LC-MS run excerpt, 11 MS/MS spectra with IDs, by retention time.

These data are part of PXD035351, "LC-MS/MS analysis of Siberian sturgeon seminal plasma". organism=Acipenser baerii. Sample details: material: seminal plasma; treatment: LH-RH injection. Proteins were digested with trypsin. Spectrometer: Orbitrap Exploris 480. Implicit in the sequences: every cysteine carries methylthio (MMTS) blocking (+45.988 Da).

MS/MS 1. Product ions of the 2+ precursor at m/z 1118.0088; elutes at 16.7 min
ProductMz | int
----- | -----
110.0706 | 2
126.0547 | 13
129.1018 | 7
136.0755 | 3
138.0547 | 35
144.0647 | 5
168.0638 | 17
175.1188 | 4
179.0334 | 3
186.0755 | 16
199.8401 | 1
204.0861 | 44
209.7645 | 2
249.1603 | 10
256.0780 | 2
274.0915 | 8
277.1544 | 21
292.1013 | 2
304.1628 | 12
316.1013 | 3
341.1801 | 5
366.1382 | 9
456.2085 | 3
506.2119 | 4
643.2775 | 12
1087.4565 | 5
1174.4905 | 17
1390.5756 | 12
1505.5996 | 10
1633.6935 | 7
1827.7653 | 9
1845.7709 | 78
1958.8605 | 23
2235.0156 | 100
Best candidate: YLLPDKDTDSSEEVHSDER
Match probability: 99%
Ion assignments: {"prec": 2235.0156, "y16": 1845.7709, "y17": 1958.8605, "b2": 277.1544, "y10": 1174.4905, "y5": 643.2775, "y2": 304.1628, "y12": 1390.5756, "y13": 1505.5996, "a2": 249.1603, "y16-H2O": 1827.7653, "y14": 1633.6935, "y9": 1087.4565, "int PDK": 341.1801, "y1": 175.1188, "y4": 506.2119, "int PDKD": 456.2085, "Imm-Y": 136.0755, "Imm-H": 110.0706}

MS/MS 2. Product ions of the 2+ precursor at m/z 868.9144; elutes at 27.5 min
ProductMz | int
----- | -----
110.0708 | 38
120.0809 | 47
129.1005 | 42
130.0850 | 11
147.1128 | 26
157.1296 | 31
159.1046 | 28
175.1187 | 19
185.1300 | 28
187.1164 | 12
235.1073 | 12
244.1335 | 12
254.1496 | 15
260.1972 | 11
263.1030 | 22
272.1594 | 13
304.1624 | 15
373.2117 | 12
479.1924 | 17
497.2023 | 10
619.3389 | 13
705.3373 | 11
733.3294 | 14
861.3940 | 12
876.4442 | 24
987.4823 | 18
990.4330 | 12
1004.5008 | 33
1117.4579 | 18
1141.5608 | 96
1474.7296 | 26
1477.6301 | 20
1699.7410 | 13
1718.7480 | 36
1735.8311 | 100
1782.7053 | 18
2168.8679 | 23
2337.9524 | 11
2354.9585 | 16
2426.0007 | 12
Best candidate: FDFSVHQEQSGTNIK
Match probability: 99%
Ion assignments: {"y10": 1141.5608, "Imm-F": 120.0809, "Imm-H": 110.0708, "y9": 1004.5008, "y13": 1474.7296, "y1": 147.1128, "y8": 876.4442, "b2": 263.1030, "b13": 1477.6301, "y9-NH3": 987.4823, "b4-H2O": 479.1924, "b6": 733.3294, "y6": 619.3389, "a2": 235.1073, "b7": 861.3940, "b8": 990.4330, "y2": 260.1972, "y1-NH3": 130.0850, "a6": 705.3373, "b4": 497.2023}

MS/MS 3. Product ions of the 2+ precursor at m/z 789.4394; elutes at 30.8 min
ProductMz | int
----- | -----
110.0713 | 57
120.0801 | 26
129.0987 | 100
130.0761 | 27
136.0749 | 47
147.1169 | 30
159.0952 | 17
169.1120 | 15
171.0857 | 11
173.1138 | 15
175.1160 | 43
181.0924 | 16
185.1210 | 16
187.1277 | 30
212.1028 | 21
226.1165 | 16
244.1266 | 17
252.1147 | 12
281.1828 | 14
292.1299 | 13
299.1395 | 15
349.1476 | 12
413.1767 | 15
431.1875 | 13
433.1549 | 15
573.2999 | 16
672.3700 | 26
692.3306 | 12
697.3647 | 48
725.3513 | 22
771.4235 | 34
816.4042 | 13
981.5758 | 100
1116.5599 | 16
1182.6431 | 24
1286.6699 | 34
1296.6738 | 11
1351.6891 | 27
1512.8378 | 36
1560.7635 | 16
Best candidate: IAPNSNPIVVATPER
Match probability: 99%
Ion assignments: {"y9": 981.5758, "y13 2+": 697.3647, "y1": 175.1160, "y7": 771.4235, "y6": 672.3700, "y11": 1182.6431, "y5": 573.2999, "int PNSN": 413.1767, "y12": 1296.6738}

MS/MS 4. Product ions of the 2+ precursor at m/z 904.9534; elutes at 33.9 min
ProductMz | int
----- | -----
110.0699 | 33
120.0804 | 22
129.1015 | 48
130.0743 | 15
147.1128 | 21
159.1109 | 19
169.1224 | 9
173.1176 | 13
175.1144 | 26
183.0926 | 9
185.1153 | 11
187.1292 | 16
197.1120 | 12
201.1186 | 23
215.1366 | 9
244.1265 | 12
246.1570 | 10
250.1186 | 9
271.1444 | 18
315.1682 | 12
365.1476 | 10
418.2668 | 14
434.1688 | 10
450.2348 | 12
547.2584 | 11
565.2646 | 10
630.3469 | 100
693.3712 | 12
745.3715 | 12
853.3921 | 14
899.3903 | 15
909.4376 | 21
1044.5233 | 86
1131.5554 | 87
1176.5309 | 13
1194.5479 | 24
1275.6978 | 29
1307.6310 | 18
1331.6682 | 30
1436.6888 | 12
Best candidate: LSNYSISPTTDPDGLTK
Match probability: 99%
Ion assignments: {"y6": 630.3469, "y11": 1131.5554, "y10": 1044.5233, "y1-H2O": 129.1015, "y13": 1331.6682, "y1": 147.1128, "y4": 418.2668, "y7": 745.3715, "b3": 315.1682, "b5-H2O": 547.2584, "int SNY": 365.1476, "b5": 565.2646}

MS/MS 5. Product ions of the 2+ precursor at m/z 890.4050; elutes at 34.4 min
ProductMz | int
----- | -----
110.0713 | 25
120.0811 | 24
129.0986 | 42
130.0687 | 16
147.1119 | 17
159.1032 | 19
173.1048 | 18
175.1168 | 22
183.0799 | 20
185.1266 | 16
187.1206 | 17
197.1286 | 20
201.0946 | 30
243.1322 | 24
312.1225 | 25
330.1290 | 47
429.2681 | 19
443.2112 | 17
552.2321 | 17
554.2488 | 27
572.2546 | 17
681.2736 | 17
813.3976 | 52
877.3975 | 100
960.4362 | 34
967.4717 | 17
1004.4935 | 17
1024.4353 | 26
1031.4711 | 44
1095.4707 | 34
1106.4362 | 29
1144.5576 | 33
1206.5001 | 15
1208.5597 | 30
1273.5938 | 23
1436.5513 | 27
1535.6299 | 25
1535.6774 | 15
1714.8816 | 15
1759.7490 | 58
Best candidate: EAELELAM(ox)PVEM(ox)EEK
Match probability: 99%
Ion assignments: {"y7": 877.3975, "y7-CH4SO": 813.3976, "b3": 330.1290, "y9-CH4SO": 1031.4711, "y9": 1095.4707, "y8-CH4SO": 960.4362, "y10-CH4SO": 1144.5576, "y10": 1208.5597, "b5-H2O": 554.2488, "y8": 1024.4353, "b3-H2O": 312.1225, "y11-CH4SO": 1273.5938, "b2-H2O": 183.0799, "y5": 681.2736, "b5": 572.2546, "y4": 552.2321, "b4": 443.2112, "y1": 147.1119}

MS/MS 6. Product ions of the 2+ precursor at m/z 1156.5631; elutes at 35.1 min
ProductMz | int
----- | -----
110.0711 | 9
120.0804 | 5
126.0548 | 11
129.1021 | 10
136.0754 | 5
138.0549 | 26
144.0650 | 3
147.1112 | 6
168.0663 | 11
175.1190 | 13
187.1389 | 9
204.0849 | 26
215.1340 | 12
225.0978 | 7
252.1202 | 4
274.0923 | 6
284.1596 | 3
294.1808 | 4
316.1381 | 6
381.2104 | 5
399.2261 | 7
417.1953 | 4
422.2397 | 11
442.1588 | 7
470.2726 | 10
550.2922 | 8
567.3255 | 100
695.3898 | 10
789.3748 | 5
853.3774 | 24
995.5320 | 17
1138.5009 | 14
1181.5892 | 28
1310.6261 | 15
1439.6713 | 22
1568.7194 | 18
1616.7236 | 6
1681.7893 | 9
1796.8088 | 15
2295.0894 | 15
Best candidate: TLTTVDLEEEGEGTAAQPPPTR
Match probability: 99%
Ion assignments: {"y5": 567.3255, "y12": 1181.5892, "y14": 1439.6713, "y15": 1568.7194, "y10": 995.5320, "y17": 1796.8088, "y13": 1310.6261, "y1": 175.1190, "y6": 695.3898, "y4": 470.2726, "y16": 1681.7893, "y5-NH3": 550.2922, "b4-H2O": 399.2261, "int TTVD": 417.1953}

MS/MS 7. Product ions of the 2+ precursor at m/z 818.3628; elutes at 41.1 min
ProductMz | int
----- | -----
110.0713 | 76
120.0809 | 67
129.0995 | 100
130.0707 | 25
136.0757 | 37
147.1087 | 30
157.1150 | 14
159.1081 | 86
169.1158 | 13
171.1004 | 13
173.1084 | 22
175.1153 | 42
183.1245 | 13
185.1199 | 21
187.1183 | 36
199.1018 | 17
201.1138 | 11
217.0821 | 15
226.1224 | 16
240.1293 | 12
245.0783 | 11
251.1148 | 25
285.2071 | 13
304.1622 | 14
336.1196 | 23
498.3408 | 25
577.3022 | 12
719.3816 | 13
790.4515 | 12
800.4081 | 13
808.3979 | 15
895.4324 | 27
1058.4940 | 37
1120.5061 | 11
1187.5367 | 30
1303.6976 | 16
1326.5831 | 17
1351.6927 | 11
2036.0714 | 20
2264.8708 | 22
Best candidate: DYGLEYSGTMSVSAR
Match probability: 90%
Ion assignments: {"Imm-Y": 136.0757, "y10": 1058.4940, "y11": 1187.5367, "y9": 895.4324, "b3": 336.1196, "y8": 808.3979}

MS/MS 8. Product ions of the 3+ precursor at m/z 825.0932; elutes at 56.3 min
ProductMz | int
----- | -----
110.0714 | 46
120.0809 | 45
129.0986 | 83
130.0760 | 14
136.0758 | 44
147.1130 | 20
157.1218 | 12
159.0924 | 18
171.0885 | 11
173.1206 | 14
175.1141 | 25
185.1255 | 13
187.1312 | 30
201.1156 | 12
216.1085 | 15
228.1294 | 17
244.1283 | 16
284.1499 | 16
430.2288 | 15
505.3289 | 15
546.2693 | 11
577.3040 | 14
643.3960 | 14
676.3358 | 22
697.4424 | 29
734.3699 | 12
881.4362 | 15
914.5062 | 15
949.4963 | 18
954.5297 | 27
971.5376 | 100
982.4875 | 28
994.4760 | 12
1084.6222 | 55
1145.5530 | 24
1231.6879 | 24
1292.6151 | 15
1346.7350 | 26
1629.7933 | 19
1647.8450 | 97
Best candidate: ALKLPSTGEGVQFYTFDNISSAK
Match probability: 90%
Ion assignments: {"Imm-F": 120.0809, "Imm-Y": 136.0758, "y9": 982.4875, "b10": 954.5297, "y10": 1145.5530, "y1": 147.1130, "y8": 881.4362, "y11": 1292.6151, "b2": 185.1255, "y7": 734.3699}

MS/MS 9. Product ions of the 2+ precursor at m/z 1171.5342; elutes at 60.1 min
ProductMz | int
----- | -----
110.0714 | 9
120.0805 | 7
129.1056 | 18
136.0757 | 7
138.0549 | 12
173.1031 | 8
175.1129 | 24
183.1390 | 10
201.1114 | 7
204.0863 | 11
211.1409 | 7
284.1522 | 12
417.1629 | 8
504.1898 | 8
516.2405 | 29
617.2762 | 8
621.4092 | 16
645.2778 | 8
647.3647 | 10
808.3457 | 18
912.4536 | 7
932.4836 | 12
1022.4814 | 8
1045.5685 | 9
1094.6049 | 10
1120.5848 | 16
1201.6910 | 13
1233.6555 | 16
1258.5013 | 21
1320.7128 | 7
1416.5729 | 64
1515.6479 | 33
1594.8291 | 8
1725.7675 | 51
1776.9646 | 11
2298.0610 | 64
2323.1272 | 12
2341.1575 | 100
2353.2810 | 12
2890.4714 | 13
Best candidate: ISTAEDPIVSASCTIYEPEDR
Match probability: 90%
Ion assignments: {"y12": 1416.5729, "y15": 1725.7675, "y13": 1515.6479, "y4": 516.2405, "y10": 1258.5013, "y6": 808.3457, "y5": 645.2778, "b6": 617.2762, "int TAED": 417.1629, "y8": 1022.4814, "Imm-Y": 136.0757}

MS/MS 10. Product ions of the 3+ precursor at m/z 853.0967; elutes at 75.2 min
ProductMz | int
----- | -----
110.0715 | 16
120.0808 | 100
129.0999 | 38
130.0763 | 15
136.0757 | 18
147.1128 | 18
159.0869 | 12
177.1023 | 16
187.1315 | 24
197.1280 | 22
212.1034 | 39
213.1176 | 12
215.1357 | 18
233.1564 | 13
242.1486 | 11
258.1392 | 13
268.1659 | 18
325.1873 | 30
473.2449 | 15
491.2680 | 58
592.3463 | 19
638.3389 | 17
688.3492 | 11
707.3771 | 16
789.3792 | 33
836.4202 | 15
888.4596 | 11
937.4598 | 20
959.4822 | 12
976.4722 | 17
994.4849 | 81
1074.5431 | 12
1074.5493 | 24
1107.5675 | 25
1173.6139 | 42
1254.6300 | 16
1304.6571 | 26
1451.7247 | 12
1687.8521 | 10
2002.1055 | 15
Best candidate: ITALDGKPYDVMFIGTENGFLQK
Match probability: 90%
Ion assignments: {"Imm-F": 120.0808, "int VMFI": 491.2680, "b11": 1173.6139, "b12": 1304.6571, "b10": 1074.5493, "b2-H2O": 197.1280, "y5": 592.3463, "y1": 147.1128, "y4 2+": 268.1659, "Imm-Y": 136.0757, "y9-NH3": 976.4722, "b13": 1451.7247}

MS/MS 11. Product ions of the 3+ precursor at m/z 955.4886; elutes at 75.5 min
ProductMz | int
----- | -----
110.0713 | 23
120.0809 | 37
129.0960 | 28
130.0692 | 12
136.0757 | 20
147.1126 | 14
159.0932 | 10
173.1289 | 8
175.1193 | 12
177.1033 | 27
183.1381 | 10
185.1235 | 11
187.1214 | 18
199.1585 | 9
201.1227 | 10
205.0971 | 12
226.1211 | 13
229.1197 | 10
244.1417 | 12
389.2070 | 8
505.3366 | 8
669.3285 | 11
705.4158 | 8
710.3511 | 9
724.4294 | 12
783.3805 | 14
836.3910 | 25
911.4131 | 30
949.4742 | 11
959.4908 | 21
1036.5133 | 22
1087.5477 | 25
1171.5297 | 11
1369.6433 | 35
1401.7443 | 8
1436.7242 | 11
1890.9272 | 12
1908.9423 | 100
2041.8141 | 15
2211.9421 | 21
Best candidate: AWHENKLTEVEVEVIQNTEALQGAR
Match probability: 90%
Ion assignments: {"y10": 1087.5477, "Imm-H": 110.0713, "y9": 959.4908, "b13 2+": 783.3805, "y1": 175.1193, "b11 2+": 669.3285, "b12": 1436.7242, "Imm-W": 159.0932, "b12-NH3 2+": 710.3511}